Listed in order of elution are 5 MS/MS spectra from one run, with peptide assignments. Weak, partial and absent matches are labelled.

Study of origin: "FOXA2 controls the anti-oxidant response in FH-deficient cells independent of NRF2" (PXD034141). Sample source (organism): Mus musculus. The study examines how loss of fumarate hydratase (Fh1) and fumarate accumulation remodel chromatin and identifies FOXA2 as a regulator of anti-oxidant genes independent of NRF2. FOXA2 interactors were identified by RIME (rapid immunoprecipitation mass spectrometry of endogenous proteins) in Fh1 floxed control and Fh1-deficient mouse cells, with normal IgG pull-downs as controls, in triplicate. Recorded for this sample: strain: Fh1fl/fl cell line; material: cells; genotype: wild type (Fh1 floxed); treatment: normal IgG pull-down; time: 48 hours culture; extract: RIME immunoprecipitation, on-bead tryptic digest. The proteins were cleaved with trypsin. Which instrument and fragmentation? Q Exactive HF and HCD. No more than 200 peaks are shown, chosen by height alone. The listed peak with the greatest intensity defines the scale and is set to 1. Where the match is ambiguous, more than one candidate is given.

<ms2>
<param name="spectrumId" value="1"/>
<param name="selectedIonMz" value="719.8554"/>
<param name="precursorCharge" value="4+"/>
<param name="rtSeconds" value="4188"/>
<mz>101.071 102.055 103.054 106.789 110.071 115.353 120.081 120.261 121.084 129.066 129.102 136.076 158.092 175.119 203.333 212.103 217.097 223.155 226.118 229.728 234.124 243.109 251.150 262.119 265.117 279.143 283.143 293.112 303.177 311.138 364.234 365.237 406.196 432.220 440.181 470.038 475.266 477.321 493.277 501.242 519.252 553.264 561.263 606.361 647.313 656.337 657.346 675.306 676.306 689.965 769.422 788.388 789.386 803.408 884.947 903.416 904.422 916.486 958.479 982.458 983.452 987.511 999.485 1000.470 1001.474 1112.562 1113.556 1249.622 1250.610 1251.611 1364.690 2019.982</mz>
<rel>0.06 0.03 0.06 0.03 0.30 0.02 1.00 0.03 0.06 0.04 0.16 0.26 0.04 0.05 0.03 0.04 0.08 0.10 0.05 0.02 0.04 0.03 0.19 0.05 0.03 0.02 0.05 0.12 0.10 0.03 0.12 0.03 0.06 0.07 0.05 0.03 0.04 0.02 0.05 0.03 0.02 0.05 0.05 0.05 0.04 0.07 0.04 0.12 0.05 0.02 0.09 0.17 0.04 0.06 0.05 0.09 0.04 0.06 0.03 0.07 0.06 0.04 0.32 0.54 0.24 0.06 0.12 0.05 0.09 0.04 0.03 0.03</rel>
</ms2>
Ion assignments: Q immonium 101.071; E immonium 102.055; H immonium 110.071; F immonium 120.081; F immonium M+1 121.084; Y immonium 136.076; y(1)-NH3 158.092; y(1) 175.119; int. LH-CO 223.155; a(2) 234.124; int. QN 243.109; int. LH 251.150; b(2) 262.119; int. YE-CO 265.117; int. FY-CO 283.143; int. YE 293.112; y(2) 303.177; int. FY 311.138; int. ILH 364.234; int. ILH M+1 365.237; int. YEI 406.196; y(3) 432.220; int. FYE 440.181; int. ILHL 477.321; int. EILH 493.277; b(4)-H2O 501.242; b(4) 519.252; int. FYEI 553.264; y(4) 561.263; b(5) 647.313; y(5) 675.306; y(5) M+1 676.306; y(6) 788.388; y(6) M+1 789.386; y(13)(2+) 803.408; y(14)(2+) 884.947; y(7) 903.416; y(7) M+1 904.422; y(15)(2+) 958.479; y(8)-H2O 982.458; y(8)-H2O M+1 983.452; y(8) 1000.470; y(8) M+1 1001.474; y(9) 1113.556; y(10) 1250.610; y(10) M+1 1251.611
Candidates: {"FNKEQQNAFYEILHLPN(+0.98)LNEEQR at M+1": "likely", "FNKEQQN(+0.98)AFYEILHLPN(+0.98)LNEEQR": "unlikely"}
Organism: Staphylococcus aureus

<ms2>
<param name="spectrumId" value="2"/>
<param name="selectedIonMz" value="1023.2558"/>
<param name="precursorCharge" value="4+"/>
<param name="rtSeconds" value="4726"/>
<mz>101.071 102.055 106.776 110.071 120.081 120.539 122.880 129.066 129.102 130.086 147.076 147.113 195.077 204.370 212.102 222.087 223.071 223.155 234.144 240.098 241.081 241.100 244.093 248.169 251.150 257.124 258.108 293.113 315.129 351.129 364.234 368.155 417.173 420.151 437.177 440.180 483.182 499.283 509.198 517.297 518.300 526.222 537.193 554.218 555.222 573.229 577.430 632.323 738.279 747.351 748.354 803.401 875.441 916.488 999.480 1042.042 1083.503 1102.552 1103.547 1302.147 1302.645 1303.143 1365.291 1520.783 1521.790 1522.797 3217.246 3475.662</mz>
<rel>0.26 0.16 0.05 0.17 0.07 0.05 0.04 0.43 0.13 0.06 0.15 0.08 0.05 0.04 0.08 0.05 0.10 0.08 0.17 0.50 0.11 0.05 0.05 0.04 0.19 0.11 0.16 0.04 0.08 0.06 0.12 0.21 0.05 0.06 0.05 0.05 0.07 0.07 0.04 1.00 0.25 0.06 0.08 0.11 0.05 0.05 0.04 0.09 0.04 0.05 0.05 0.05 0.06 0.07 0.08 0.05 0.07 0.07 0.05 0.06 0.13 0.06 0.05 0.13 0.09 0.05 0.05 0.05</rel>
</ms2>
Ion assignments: Q immonium 101.071; a(1) 102.055; H immonium 110.071; F immonium 120.081; y(1)-H2O 129.102; y(1)-NH3 130.086; y(1) 147.113; int. PN 212.102; int. LH-CO 223.155; y(2) 234.144; b(2)-H2O 240.098; b(2)-NH3 241.081; b(2)-H2O M+1 241.100; int. QN(+0.98) 244.093; int. LH 251.150; int. QQ 257.124; b(2) 258.108; int. YE 293.113; int. QN(+0.98)A 315.129; int. ILH 364.234; b(3)-H2O 368.155; int. FYE 440.180; b(4)-H2O 483.182; y(5)-H2O 499.283; y(5) 517.297; y(5) M+1 518.300; b(5)-H2O 554.218; b(5)-H2O M+1 555.222; y(6) 632.323; y(7) 747.351; y(8) 875.441; y(23)(2+) 1302.147; y(23)(2+) M+1 1302.645; y(23)(2+) M+2 1303.143; y(14) 1520.783; y(14) M+1 1521.790; y(14) M+2 1522.797
Candidates: {"EQQN(+0.98)AFYEILHLPNLTEEQRN(+0.98)GFIQSLKDDPSVSK": "unlikely", "EQQNAFYEILHLPN(+0.98)LTEEQRN(+0.98)GFIQSLKDDPSVSK": "unlikely", "EQQNAFYEILHLPNLTEEQ(+0.98)RN(+0.98)GFIQSLKDDPSVSK": "unlikely", "EQQN(+0.98)AFYEILHLPN(+0.98)LTEEQRNGFIQSLKDDPSVSK": "unlikely"}
Too few site-determining ions to place the modification firmly.

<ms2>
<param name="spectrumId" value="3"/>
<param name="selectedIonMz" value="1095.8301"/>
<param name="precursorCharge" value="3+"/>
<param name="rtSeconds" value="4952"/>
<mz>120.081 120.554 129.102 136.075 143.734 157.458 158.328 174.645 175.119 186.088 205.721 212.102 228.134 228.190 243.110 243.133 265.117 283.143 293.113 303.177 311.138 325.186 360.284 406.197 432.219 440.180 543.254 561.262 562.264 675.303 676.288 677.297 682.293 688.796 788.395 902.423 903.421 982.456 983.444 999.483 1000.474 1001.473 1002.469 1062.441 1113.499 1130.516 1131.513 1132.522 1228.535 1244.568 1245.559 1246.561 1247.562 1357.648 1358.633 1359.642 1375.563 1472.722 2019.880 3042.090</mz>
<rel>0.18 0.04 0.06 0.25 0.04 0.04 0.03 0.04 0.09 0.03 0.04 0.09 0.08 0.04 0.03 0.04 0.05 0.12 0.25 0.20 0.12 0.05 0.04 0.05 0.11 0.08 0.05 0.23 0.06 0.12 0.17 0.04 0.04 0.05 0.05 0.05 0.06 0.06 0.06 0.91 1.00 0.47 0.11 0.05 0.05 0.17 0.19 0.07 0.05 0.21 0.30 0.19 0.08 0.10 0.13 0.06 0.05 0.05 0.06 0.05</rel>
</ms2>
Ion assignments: F immonium 120.081; Y immonium 136.075; y(1) 175.119; int. NA 186.088; int. LN 228.134; int. QN 243.110; int. EI 243.133; int. YE-CO 265.117; int. FY-CO 283.143; int. YE 293.113; y(2) 303.177; int. FY 311.138; int. YEI 406.197; y(3) 432.219; int. FYE 440.180; y(4)-H2O 543.254; y(4) 561.262; y(4) M+1 562.264; y(5) 675.303; y(6) 788.395; y(7) 903.421; y(8)-H2O 982.456; y(8)-NH3 983.444; y(8) 1000.474; y(8) M+1 1001.473; y(8) M+2 1002.469; b(9) 1062.441; y(9)-H2O 1113.499; y(9) 1131.513; y(9) M+1 1132.522; y(10)-NH3 1228.535; y(10) 1245.559; y(10) M+1 1246.561; y(10) M+2 1247.562; y(11) 1358.633; y(11) M+1 1359.642; b(12) 1375.563
Candidates: {"ADNN(+0.98)FNKEQQNAFYEILNMPN(+0.98)LNEEQR": "unlikely", "ADNNFN(+0.98)KEQQNAFYEILNMPN(+0.98)LNEEQR": "unlikely", "ADN(+0.98)NFNKEQQNAFYEILNMPN(+0.98)LNEEQR": "unlikely", "ADNN(+0.98)FNKEQQNAFYEILNMPNLN(+0.98)EEQR": "unlikely"}
Too few site-determining ions to place the modification firmly.

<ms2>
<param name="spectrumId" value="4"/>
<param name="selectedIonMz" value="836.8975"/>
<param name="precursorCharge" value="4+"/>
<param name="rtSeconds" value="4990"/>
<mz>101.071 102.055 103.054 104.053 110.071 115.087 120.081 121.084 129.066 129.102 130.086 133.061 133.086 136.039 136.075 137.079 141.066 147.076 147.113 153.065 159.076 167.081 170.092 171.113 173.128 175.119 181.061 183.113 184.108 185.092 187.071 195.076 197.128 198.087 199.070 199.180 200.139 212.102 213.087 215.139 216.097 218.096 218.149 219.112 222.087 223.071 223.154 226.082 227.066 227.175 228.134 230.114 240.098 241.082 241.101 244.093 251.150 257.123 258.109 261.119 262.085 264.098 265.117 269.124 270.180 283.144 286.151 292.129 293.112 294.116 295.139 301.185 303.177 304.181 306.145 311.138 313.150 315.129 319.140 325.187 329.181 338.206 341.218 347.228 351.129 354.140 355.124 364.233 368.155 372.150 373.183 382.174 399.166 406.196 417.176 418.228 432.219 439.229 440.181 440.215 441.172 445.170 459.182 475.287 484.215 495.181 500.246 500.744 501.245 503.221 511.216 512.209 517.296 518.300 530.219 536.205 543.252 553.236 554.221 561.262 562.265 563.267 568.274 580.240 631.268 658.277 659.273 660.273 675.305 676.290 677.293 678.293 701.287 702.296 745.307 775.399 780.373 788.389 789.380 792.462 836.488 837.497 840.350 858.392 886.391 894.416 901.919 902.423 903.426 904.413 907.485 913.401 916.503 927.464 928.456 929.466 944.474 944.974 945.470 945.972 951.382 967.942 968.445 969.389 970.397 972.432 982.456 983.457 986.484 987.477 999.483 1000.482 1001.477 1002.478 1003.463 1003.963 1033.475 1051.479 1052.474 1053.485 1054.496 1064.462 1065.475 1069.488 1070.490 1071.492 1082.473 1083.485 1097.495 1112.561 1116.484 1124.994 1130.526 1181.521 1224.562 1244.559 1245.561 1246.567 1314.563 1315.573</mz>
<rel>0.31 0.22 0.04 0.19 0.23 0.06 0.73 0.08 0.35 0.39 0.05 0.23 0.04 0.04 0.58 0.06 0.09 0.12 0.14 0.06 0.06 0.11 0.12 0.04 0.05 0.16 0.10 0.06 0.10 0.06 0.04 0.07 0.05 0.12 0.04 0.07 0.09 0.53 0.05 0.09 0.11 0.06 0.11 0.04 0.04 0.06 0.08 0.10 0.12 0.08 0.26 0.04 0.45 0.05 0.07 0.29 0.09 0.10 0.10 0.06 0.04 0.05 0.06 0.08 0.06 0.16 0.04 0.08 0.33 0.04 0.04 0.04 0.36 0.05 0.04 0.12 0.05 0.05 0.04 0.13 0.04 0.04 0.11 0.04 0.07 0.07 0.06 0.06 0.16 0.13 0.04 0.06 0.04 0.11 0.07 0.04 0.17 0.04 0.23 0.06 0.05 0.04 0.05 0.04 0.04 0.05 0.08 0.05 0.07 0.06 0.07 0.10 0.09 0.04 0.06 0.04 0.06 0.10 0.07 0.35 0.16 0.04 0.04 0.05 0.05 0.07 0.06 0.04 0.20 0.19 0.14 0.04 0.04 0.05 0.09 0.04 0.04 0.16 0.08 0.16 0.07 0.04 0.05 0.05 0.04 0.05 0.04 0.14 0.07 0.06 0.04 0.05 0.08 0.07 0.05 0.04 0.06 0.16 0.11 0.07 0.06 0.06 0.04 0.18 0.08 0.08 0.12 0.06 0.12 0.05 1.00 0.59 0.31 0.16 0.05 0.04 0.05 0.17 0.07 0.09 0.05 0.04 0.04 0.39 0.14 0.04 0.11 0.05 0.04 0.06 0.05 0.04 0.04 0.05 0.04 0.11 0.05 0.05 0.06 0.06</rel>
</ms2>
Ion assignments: Q immonium 101.071; E immonium 102.055; M immonium 104.053; F immonium 120.081; F immonium M+1 121.084; y(1)-H2O 129.102; y(1)-NH3 130.086; Y immonium 136.075; Y immonium M+1 137.079; y(1) 147.113; a(2) 216.097; b(2)-H2O 226.082; b(2)-NH3 227.066; b(2) 244.093; int. SAF 306.145; int. PNL 325.187; int. IQS 329.181; int. ILN 341.218; y(3) 347.228; b(3)-H2O 354.140; b(3)-NH3 355.124; b(3) 372.150; int. AFY 382.174; int. YEI 406.196; int. FYE 440.181; int. PNLN(+0.98) 440.215; b(4)-H2O 441.172; b(4) 459.182; y(4) 475.287; int. AFYE 511.216; b(5)-H2O 512.209; b(5) 530.219; int. EEQR 543.252; y(7) 792.462; b(7) 840.350; y(8) 907.485; y(16)(2+) 944.974; y(16)(2+) M+1 945.470; y(16)(2+) M+2 945.972; b(8)-H2O 951.382; b(8) 969.389; b(8) M+1 970.397; b(9)-H2O 1064.462; b(9) 1082.473; b(9) M+1 1083.485
Candidates: {"DQQSAFYEILNM(+15.99)PNLN(+0.98)EEQRN(+0.98)GFIQSLK": "unlikely", "DQQSAFYEILNM(+15.99)PN(+0.98)LNEEQRN(+0.98)GFIQSLK": "unlikely", "DQQSAFYEILNM(+15.99)PNLNEEQ(+0.98)RN(+0.98)GFIQSLK": "unlikely", "DQQSAFYEILN(+0.98)M(+15.99)PNLNEEQRN(+0.98)GFIQSLK": "unlikely"}
Too few site-determining ions to place the modification firmly.

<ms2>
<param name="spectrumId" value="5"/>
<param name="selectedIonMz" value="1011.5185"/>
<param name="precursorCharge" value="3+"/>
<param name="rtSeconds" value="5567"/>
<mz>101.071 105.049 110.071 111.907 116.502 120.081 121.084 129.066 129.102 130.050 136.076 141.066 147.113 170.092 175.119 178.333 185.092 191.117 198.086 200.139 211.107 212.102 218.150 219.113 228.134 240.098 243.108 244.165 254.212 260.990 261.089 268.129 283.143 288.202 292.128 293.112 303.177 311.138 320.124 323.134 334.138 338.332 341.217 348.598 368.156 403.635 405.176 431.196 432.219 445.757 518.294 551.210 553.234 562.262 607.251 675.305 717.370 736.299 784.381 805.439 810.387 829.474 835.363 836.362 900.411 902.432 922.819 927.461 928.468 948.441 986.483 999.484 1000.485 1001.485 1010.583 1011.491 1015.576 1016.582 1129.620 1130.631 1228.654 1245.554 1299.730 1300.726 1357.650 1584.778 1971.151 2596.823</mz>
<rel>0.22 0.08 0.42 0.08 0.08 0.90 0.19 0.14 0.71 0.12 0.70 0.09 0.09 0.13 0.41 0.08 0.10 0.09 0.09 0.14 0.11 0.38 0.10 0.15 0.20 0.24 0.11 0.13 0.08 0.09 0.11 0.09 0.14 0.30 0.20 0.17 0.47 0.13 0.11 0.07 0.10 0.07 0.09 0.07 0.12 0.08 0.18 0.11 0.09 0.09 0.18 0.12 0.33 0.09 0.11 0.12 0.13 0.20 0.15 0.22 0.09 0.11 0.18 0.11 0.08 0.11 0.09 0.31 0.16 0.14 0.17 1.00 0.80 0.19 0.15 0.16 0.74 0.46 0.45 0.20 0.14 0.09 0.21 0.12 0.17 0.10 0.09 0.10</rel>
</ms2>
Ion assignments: F immonium 120.081; F immonium M+1 121.084; y(1) 175.119; a(2) 191.117; b(2) 219.113; y(2) 288.202; int. FAD 334.138; b(4) 405.176; int. AMEV 431.196; y(4) 518.294; b(6) 607.251; b(7) 736.299; y(7) 805.439; b(8) 835.363; b(8) M+1 836.362; b(9) 948.441; y(9) 1015.576; y(9) M+1 1016.582; y(10) 1129.620; y(10) M+1 1130.631; y(12) 1299.730; y(12) M+1 1300.726
Candidates: {"AFADAMEVIPSTLAEN(+0.98)AGLNPISTVTELR at M+1": "probable"}
Molecular formula: C132H215N33O46S
Theoretical neutral mass: 3030.5220 Da
Backbone bonds with an ion: 13 of 28
Organism: Mus musculus